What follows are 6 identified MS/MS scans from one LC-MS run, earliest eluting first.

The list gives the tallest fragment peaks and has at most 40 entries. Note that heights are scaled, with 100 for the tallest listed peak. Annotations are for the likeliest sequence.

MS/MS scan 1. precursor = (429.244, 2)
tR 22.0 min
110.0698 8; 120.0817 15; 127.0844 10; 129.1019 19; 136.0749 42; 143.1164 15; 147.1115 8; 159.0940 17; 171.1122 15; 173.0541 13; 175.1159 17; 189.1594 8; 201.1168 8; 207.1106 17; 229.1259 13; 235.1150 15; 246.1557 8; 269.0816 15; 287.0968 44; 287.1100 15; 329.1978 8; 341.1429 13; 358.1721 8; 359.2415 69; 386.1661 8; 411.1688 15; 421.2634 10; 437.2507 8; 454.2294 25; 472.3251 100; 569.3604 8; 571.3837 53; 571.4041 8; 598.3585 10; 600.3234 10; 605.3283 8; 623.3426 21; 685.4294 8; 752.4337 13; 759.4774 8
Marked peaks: 173.0541 is b2 | 175.1159 is y1 | 229.1259 is y2-NH3 | 246.1557 is y2 | 269.0816 is b3-H2O | 287.0968 is b3 | 358.1721 is a4 | 359.2415 is y3 | 386.1661 is b4 | 472.3251 is y4 | 571.3837 is y5 | 685.4294 is y6
Candidates, best first:
1) DGNVILAR	confident
Residues the ladder does not order: D1-G2

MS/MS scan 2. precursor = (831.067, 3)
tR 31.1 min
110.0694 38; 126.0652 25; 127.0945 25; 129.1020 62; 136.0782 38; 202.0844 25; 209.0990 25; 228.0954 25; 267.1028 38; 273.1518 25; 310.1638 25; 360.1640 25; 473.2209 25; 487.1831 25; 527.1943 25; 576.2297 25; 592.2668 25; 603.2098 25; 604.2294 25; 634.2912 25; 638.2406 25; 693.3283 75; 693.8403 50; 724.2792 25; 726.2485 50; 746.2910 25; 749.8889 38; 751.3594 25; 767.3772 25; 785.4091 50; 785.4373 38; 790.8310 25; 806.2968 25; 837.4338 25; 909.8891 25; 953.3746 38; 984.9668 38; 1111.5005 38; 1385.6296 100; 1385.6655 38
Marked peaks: 129.1020 is y1-H2O | 136.0782 is immonium Y | 202.0844 is b3 | 638.2406 is b7 | 693.3283 is y13²⁺ | 749.8889 is y14²⁺ | 785.4091 is y15²⁺ | 806.2968 is b9-NH3 | 984.9668 is y19²⁺ | 1385.6655 is y13
Candidates, best first:
1) GGSTGYDNAVALPAGGRGDEEELQK	fairly confident
Residues the ladder does not order: G1-S3, T4-Y6, N8-V10, P13-K25

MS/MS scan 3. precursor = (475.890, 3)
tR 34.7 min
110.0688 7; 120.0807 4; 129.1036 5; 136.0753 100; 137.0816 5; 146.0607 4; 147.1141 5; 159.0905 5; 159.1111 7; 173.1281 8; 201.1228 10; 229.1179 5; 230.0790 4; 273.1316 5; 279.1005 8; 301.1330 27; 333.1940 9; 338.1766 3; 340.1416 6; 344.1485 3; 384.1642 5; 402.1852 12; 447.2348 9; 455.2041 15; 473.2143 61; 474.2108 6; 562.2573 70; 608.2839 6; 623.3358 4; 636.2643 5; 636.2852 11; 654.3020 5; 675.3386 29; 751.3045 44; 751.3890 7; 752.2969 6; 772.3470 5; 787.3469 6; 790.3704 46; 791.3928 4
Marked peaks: 110.0688 is immonium H | 129.1036 is y1-H2O | 136.0753 is immonium Y | 147.1141 is y1 | 159.0905 is immonium W | 201.1228 is internal DL-CO | 229.1179 is internal DL | 230.0790 is internal DN | 273.1316 is a2 | 301.1330 is b2 | 333.1940 is y2 | 338.1766 is y5²⁺ | 384.1642 is b3-H2O | 402.1852 is b3 | 447.2348 is y3 | 455.2041 is b4-H2O | 473.2143 is b4 | 562.2573 is y4 | 608.2839 is a5 | 636.2852 is b5 | 675.3386 is y5 | 751.3045 is b6 | 772.3470 is y6-H2O | 790.3704 is y6
Candidates, best first:
1) HYTAYDLDNWK	confident
Residues the ladder does not order: H1-Y2

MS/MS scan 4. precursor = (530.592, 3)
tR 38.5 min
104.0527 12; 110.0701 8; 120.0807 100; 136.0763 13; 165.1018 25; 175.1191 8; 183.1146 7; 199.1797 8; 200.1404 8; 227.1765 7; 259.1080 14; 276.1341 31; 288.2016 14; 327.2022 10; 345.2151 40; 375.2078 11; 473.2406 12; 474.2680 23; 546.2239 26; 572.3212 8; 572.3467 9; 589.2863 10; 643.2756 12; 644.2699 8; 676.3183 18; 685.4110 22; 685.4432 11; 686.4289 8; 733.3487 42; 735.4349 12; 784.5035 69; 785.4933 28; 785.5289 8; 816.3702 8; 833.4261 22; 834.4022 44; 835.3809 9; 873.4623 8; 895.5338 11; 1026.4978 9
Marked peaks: 104.0527 is immonium M | 175.1191 is y1 | 288.2016 is y2 | 474.2680 is y4 | 546.2239 is b5 | 643.2756 is b6 | 733.3487 is y7 | 834.4022 is y8
Candidates, best first:
1) MGDIEPLTGSDGEIR	confident
Residues the ladder does not order: M1-E5, G9-D11, G12-E13

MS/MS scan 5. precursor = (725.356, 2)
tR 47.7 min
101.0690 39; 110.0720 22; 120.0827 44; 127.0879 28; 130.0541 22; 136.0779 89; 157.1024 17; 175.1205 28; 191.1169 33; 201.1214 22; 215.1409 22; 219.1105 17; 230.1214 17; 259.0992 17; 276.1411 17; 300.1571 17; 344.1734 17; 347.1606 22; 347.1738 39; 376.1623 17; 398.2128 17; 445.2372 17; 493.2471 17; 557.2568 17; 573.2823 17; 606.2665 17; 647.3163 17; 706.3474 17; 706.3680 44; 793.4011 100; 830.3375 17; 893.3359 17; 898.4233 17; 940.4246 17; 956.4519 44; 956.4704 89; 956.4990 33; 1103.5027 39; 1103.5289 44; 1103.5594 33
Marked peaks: 120.0827 is immonium F | 136.0779 is immonium Y | 175.1205 is y1 | 191.1169 is a2 | 219.1105 is b2 | 347.1738 is b3 | 493.2471 is y4 | 706.3680 is y7 | 793.4011 is y8 | 940.4246 is b9-NH3 | 956.4519 is y9 | 1103.5289 is y10
Candidates, best first:
1) AFQFYSGGVFNGR	confident
Residues the ladder does not order: A1-F2, G7-V9, F10-G12

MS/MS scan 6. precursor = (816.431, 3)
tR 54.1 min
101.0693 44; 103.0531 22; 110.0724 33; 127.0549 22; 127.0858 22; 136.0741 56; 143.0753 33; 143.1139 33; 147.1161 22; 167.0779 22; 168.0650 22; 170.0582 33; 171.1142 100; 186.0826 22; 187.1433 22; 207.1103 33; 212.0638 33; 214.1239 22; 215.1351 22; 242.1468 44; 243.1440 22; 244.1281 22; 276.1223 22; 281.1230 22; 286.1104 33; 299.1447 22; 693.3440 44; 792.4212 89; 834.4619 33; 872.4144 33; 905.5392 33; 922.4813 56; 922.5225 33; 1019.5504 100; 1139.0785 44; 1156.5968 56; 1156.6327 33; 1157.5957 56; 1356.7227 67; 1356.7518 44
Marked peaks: 101.0693 is immonium Q | 110.0724 is immonium H | 136.0741 is immonium Y | 171.1142 is b2 | 242.1468 is b3 | 792.4212 is y6 | 834.4619 is y14-H2O²⁺ | 922.4813 is y16²⁺ | 1019.5504 is y8 | 1139.0785 is y20²⁺ | 1156.6327 is y9 | 1356.7518 is y11
Candidates, best first:
1) VAAAQYASDTISLHNIVQNIYR	fairly confident
Residues the ladder does not order: V1-A2, A4-Y6, A7-I11, S12-L13, N15-I16, V17-R22

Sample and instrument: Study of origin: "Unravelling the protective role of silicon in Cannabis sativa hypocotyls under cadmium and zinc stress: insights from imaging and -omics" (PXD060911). Sample from Cannabis sativa. Conditions of this sample: material: hypocotyl; treatment: cadmium + silicon. Enzymatic digestion was performed using trypsin. Acquisition: CID on TripleTOF 6600.